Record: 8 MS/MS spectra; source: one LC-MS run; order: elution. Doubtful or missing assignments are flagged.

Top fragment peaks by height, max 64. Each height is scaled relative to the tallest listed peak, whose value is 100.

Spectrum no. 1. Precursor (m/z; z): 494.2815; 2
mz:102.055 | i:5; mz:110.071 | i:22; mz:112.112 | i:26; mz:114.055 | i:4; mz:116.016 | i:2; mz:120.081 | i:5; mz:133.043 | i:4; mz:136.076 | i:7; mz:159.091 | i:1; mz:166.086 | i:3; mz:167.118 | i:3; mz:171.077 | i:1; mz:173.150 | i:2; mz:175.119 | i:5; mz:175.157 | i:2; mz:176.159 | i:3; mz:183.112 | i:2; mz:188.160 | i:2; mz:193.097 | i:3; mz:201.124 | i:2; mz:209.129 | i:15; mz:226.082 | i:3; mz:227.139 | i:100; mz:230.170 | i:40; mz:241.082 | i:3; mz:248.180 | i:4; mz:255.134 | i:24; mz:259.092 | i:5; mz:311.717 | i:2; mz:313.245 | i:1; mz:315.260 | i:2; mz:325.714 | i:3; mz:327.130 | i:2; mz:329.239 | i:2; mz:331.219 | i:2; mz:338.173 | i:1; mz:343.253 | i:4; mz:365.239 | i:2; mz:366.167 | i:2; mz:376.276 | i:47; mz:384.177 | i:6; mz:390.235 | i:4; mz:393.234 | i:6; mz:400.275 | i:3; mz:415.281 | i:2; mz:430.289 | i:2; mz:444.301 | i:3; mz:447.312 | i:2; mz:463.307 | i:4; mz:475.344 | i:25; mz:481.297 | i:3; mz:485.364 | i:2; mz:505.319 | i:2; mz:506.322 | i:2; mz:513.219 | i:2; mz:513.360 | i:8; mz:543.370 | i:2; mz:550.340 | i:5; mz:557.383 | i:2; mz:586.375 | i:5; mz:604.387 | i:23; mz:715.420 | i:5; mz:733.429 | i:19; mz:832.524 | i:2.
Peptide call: no reliable match
Precursor neutral mass: 986.548 Da

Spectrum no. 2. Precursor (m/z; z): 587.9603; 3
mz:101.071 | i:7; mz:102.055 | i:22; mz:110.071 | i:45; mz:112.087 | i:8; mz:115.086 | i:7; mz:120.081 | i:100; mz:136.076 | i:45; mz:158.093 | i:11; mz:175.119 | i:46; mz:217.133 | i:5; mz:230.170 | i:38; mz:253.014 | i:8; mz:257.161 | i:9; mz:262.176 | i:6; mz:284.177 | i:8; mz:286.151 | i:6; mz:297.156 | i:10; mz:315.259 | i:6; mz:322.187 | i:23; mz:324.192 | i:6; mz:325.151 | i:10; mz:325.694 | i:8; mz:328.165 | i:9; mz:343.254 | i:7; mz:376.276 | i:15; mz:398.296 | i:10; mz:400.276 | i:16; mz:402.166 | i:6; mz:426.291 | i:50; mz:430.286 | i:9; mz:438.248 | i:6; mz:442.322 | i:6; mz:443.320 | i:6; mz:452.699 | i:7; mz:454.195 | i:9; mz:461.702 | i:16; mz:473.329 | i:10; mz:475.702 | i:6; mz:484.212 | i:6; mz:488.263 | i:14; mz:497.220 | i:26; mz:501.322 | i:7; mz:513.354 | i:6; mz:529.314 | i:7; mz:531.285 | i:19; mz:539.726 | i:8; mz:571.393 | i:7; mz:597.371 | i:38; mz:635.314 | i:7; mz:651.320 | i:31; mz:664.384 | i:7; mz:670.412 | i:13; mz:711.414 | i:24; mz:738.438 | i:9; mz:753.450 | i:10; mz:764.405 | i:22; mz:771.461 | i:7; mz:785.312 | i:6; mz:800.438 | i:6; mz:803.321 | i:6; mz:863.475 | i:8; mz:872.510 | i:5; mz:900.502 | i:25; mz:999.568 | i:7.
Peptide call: no confident match
Precursor neutral mass: 1760.859 Da

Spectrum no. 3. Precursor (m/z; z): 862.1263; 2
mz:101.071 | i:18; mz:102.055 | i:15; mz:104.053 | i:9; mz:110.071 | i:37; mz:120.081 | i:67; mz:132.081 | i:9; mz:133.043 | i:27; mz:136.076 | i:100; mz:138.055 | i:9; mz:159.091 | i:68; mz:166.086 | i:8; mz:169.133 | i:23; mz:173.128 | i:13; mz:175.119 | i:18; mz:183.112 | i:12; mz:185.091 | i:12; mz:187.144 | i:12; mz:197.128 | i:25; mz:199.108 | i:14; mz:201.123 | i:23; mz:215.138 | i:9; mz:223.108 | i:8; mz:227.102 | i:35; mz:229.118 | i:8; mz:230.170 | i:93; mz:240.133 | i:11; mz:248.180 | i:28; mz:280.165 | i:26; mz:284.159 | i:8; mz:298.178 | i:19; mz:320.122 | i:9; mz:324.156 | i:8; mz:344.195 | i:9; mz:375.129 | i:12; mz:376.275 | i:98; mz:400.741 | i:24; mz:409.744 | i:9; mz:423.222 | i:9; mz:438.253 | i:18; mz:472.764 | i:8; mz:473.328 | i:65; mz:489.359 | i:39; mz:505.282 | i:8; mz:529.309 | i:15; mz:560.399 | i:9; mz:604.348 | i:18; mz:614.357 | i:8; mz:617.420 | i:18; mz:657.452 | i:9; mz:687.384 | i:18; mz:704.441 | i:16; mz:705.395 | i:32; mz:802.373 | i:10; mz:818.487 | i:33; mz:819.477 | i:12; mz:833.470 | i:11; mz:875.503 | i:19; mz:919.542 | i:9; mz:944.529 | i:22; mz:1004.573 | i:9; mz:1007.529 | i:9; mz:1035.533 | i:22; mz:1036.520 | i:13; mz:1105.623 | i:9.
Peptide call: no confident match
Precursor neutral mass: 1722.238 Da

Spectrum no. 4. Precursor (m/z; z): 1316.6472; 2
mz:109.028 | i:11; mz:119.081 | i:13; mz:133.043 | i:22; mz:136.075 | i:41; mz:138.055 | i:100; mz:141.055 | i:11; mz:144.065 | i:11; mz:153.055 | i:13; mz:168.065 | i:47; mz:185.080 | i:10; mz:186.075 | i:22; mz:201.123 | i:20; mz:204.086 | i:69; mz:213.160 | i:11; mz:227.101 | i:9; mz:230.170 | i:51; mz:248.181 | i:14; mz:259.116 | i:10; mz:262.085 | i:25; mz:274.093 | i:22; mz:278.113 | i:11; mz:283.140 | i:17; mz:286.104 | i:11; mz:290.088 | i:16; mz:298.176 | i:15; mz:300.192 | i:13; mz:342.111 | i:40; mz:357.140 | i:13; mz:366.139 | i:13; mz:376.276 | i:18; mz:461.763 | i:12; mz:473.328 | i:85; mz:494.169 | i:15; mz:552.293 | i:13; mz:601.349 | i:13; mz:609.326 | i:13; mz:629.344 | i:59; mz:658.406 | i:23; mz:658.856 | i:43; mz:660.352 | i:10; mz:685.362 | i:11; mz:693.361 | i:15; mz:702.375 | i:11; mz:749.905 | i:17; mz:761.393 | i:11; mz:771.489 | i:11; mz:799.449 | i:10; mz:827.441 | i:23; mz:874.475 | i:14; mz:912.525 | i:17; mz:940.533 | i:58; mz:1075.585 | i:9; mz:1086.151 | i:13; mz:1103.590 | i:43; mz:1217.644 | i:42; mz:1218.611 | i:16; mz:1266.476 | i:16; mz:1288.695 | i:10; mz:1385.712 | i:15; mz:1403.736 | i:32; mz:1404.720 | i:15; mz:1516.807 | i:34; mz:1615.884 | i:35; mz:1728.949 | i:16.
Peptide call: no reliable match
Precursor neutral mass: 2631.280 Da

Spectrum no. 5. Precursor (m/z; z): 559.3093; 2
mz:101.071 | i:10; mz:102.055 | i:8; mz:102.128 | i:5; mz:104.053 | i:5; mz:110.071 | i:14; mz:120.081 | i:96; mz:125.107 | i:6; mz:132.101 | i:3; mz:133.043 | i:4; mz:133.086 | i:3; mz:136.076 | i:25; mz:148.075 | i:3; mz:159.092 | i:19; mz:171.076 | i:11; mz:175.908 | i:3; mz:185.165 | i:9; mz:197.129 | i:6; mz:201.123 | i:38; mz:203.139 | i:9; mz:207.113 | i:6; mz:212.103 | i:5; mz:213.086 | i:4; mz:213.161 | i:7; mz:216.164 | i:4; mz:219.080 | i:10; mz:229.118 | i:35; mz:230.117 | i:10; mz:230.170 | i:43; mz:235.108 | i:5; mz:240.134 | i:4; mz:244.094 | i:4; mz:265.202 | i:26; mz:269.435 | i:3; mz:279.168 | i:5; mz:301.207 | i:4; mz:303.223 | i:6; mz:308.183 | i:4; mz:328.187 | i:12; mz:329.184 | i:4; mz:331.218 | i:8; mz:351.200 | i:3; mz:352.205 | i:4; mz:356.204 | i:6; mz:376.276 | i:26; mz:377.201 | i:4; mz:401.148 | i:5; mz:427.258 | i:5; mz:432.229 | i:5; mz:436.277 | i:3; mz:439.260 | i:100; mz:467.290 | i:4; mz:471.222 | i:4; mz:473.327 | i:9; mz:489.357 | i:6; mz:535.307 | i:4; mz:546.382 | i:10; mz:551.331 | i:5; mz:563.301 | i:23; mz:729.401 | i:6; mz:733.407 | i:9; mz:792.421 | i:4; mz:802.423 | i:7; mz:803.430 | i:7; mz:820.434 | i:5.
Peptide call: not identified
Precursor neutral mass: 1116.604 Da

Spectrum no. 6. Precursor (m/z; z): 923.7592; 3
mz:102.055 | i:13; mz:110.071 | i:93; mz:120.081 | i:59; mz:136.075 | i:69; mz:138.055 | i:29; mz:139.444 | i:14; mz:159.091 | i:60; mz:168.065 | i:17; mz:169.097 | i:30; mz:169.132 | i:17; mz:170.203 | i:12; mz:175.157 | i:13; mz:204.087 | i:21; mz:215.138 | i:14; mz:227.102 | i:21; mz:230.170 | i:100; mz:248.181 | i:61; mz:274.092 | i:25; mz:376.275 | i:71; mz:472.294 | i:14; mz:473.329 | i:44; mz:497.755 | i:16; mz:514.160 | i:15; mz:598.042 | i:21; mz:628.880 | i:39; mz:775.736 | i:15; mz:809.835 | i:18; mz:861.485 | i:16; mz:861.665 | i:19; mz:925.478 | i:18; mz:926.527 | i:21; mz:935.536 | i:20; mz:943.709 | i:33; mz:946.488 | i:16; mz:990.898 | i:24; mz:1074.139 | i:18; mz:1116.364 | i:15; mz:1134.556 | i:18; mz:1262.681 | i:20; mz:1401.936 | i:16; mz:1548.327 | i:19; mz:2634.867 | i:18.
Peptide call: not identified
Precursor neutral mass: 2768.256 Da

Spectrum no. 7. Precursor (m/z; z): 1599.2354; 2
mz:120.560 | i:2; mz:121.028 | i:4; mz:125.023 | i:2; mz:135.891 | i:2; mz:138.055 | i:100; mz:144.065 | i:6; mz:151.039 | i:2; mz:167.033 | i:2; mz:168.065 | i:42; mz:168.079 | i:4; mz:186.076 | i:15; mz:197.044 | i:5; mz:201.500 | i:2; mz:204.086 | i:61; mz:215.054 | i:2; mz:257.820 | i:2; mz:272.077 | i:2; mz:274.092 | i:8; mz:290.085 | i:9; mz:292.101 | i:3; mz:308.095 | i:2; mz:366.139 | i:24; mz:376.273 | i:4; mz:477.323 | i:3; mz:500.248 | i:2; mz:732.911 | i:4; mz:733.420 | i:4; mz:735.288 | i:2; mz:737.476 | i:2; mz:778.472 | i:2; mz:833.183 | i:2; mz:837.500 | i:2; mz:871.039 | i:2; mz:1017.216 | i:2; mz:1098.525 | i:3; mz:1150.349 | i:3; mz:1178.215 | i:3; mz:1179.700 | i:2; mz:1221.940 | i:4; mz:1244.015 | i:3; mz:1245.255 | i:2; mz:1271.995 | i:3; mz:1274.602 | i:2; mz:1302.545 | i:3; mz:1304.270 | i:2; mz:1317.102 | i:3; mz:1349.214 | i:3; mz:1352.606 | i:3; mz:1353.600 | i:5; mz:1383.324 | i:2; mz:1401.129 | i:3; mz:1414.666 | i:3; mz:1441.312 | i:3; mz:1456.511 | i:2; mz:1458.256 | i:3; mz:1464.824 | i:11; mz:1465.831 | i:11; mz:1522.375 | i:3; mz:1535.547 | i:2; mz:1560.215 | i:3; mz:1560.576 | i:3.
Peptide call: not identified
Precursor neutral mass: 3196.456 Da

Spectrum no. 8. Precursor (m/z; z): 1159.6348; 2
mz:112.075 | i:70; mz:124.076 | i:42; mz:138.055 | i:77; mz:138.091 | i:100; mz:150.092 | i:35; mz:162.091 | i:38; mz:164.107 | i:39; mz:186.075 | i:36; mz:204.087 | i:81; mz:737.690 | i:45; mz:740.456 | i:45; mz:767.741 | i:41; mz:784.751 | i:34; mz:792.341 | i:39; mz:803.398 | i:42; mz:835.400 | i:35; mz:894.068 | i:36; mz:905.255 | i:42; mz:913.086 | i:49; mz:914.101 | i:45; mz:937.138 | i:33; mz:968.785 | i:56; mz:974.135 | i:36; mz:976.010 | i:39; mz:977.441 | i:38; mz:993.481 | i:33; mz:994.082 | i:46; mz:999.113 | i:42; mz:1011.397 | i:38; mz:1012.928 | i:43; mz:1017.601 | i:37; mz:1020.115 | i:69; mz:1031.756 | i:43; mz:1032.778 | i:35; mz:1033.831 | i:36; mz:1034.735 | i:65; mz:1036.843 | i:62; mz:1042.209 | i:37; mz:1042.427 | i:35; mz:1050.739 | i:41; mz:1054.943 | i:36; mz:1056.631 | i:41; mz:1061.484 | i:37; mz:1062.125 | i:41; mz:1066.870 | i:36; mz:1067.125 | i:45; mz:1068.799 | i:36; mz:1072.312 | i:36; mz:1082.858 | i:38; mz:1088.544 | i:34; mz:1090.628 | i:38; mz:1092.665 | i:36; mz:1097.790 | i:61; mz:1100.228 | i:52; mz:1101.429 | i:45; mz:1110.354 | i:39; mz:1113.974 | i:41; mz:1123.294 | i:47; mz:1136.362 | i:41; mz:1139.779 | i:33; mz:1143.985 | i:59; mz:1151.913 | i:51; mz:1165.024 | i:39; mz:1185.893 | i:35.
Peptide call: unidentified
Precursor neutral mass: 2317.255 Da

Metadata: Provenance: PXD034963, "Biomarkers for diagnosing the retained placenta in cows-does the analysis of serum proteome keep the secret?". The sample material stems from Bos taurus. The study asked whether the serum proteome of dairy cows reveals biomarkers of retained placenta. Serum collected 12-24 h after calving from 9 cows with retained placenta and 6 with physiologic puerperium was compared by TMT-labelled LC-MS/MS, with each run holding five samples plus a pooled internal standard. Experimental condition: material: serum; time: 12-24 h after calving; mixed groups: retained placenta and physiologic puerperium samples plus pooled internal standard. Protease for the digest: trypsin. MS instrument: Q Exactive.